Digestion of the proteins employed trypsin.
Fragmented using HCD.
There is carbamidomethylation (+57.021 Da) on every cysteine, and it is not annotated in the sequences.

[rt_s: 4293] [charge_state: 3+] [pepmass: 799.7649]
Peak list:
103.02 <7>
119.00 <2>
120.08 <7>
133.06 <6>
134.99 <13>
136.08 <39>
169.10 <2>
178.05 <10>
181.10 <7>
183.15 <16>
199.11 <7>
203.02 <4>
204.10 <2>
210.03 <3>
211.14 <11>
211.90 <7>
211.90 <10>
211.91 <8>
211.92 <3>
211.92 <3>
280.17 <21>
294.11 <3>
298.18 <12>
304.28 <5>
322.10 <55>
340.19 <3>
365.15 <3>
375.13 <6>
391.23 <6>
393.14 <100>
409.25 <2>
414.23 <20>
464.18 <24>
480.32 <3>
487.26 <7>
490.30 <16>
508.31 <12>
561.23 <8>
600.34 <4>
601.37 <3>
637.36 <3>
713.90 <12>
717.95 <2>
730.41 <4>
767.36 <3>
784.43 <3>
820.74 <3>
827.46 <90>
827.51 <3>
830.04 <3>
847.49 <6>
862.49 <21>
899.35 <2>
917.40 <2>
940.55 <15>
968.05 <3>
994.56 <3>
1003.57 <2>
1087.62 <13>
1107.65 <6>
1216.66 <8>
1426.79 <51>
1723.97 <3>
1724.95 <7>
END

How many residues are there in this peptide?
21 residues in total.

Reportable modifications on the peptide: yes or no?
Yes. To be listed: carbamylation on the N-terminus.

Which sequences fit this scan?
[+43.0058]-DYAAPIPTVPLEFLPEEIALR
Confidence: 0.99

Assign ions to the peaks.
Imm-F (120.08) | Imm-Y (136.08) | internal-AP (169.10) | internal-PT-H2O (181.10) | internal-PI-CO (183.15) | internal-PT (199.11) | internal-PI (211.14) | internal-PTV-H2O (280.17) | a2 (294.11) | internal-PTV (298.18) | b2 (322.10) | internal-PLE (340.19) | a3 (365.15) | b3-H2O (375.13) | b3 (393.14) | internal-PIPT (409.25) | y7 2+ (414.23) | b4 (464.18) | internal-PLEF (487.26) | internal-PIPTV (508.31) | b5 (561.23) | internal-PLEFL (600.34) | y5 (601.37) | internal-PTVPLE (637.36) | y12 2+ (713.90) | y6 (730.41) | y7 (827.46) | y15 2+ (862.49) | y8 (940.55) | y18-NH3 2+ (994.56) | y9 (1087.62) | y10 (1216.66) | y12 (1426.79) | y15 (1723.97)

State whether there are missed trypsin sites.
No missed cleavages.